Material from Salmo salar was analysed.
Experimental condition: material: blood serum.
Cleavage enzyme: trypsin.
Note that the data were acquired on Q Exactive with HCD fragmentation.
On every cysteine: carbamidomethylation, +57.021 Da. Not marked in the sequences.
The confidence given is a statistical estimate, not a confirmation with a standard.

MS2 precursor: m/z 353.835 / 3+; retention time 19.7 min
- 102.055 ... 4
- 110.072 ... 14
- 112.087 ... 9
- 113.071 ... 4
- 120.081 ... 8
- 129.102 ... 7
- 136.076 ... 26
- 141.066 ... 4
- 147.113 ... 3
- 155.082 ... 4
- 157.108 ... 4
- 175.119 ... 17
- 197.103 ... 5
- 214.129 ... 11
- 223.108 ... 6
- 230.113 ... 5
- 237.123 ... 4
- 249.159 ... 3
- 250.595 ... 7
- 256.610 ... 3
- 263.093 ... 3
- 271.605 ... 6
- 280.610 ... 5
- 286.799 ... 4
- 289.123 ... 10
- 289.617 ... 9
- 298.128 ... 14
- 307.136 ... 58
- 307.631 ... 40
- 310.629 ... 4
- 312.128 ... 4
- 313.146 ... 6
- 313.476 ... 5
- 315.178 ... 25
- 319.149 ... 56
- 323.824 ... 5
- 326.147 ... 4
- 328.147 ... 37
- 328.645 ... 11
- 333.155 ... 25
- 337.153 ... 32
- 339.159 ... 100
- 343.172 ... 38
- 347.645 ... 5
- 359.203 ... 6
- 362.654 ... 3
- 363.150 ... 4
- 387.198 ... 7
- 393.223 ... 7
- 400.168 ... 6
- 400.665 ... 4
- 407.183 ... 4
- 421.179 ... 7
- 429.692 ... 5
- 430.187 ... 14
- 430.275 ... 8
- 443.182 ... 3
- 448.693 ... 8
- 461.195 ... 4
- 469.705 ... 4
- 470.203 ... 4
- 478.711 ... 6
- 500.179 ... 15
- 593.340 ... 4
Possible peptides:
1) RTELEAFR and a calcium ion in place of two protons (+37.947 Da), position not fixed by the fragments, 0.85
Source protein: Apolipoprotein A-I (APOA1, B5XBH3)
Labelled peaks:
- 102.055: immonium E
- 112.087: immonium R-NH3
- 120.081: immonium F
- 157.108: y1-H2O
- 175.119: y1
- 271.605: y4-H2O++
- 280.610: y4++
- 328.147: y5-H2O++
- 337.153: y5++
- 359.203: a3
- 387.198: b3
- 393.223: y3